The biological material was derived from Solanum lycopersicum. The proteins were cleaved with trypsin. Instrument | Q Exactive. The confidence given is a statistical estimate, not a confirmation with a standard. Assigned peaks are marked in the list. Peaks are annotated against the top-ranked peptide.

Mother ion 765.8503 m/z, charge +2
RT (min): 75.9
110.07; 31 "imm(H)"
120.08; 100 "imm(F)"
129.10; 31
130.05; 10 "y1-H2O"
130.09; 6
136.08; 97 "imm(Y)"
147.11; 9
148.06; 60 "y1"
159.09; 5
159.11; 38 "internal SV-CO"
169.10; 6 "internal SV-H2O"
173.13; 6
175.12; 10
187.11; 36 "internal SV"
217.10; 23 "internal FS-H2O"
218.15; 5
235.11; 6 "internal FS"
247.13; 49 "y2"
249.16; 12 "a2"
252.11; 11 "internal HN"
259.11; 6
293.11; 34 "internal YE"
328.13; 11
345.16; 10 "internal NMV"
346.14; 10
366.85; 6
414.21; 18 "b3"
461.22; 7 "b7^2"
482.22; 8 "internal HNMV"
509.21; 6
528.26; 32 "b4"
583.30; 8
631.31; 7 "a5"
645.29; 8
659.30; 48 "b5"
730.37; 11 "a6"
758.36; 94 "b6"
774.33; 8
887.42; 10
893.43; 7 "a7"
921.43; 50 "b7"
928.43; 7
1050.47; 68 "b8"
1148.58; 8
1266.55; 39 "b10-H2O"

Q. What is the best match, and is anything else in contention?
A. YIHNMVYEFSVE (99%)

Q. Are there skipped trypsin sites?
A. No missed sites.